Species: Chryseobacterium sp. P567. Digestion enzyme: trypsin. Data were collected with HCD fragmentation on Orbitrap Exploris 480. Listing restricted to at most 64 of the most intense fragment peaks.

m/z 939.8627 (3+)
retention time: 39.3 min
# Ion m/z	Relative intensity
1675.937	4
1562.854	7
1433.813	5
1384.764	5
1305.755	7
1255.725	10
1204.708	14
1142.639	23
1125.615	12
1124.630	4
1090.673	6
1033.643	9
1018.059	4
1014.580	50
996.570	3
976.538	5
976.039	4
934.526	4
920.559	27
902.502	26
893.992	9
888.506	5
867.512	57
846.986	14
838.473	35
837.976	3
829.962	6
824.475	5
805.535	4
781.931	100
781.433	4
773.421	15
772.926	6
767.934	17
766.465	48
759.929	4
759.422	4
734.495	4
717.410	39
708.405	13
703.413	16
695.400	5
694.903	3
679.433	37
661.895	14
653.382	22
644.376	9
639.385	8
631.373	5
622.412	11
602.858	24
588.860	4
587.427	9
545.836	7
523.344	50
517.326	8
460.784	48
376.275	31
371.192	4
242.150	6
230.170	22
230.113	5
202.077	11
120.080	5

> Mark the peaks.
m/z 120.080: imm F
m/z 230.113: int(TQ)
m/z 230.170: tag ion
m/z 242.150: int(LQ)
m/z 371.192: int(QEL)
m/z 376.275: y1
m/z 460.784: b4(2+)
m/z 517.326: b5(2+)
m/z 523.344: y2
m/z 545.836: b6(2+)
m/z 587.427: b1
m/z 602.858: b7(2+)
m/z 622.412: y3
m/z 644.376: b8-H2O(2+)
m/z 653.382: b8(2+)
m/z 679.433: y4
m/z 708.405: b9-H2O(2+)
m/z 717.410: b9(2+)
m/z 734.495: b2
m/z 766.465: y5
m/z 772.926: b10-H2O(2+)
m/z 773.421: b10-NH3(2+)
m/z 781.931: b10(2+)
m/z 805.535: b3
m/z 829.962: b11-NH3(2+)
m/z 838.473: b11(2+)
m/z 867.512: y6
m/z 893.992: b12-NH3(2+)
m/z 902.502: b12(2+)
m/z 920.559: b4
m/z 976.039: b13(2+)
m/z 976.538: b13(2+) M+1
m/z 996.570: y7-H2O
m/z 1014.580: y7
m/z 1033.643: b5
m/z 1090.673: b6
m/z 1124.630: y8-H2O
m/z 1125.615: y8-NH3
m/z 1142.639: y8
m/z 1204.708: b7
m/z 1255.725: y9
m/z 1305.755: b8
m/z 1384.764: y10
m/z 1433.813: b9
m/z 1562.854: b10
m/z 1675.937: b11

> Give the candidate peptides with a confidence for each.
1. [TMT6plex]-K[TMT6plex]FADIGNTQELQFTSGVFK[TMT6plex]: near certain, 99%